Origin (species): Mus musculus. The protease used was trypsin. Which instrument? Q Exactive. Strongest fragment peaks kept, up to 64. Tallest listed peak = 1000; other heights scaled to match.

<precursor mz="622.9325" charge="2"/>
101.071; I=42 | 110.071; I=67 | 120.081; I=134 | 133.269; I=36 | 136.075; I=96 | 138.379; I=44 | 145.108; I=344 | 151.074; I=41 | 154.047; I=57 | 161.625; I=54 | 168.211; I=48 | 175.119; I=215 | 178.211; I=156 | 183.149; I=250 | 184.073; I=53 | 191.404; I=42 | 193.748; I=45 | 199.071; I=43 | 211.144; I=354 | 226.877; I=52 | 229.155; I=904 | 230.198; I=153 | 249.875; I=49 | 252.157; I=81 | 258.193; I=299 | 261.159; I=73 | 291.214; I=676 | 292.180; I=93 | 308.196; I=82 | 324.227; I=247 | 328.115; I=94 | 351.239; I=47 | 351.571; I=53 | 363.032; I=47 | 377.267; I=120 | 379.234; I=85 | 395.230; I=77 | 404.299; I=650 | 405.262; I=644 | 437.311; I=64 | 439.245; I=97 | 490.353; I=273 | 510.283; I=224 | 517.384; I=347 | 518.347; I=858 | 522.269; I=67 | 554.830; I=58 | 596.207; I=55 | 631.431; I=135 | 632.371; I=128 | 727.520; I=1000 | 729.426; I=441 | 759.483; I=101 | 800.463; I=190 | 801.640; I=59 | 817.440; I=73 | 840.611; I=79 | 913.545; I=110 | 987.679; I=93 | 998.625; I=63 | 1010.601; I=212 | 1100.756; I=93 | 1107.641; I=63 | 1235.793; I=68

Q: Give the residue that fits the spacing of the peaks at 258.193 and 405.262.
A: The gap comes to 147.069. The residue that fits is phenylalanine (F), residue mass 147.068.

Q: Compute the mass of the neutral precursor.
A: It is 1243.850 Da, since (m/z − 1.00728) × 2 gives that value.

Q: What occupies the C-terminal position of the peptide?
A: K (lysine).

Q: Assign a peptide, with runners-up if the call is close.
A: [iTRAQ4plex]-LFLPLILK[iTRAQ4plex]
Match confidence: fairly confident, 95%

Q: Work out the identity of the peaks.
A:
m/z 727.520: y(5)
m/z 518.347: b(3)
m/z 291.214: y(1)
m/z 404.299: y(2)
m/z 405.262: b(2)
m/z 211.144: internal-LP
m/z 517.384: y(3)
m/z 145.108: tag ion
m/z 258.193: b(1)
m/z 490.353: a(3)
m/z 183.149: internal-LP-CO
m/z 324.227: internal-LPL
m/z 230.198: a(1)
m/z 120.081: imm. F
m/z 377.267: a(2)
m/z 987.679: y(7)
m/z 840.611: y(6)
m/z 261.159: internal-FL
m/z 437.311: internal-LPLI

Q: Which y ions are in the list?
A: y1, y2, y3, y5, y6 and y7.

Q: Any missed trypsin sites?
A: None present.

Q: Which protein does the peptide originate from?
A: Glucoside xylosyltransferase 1 (Gxylt1, Q3UHH8), residues 165 to 172.

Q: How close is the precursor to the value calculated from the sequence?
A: Expected m/z 622.9329; deviation -0.6 ppm.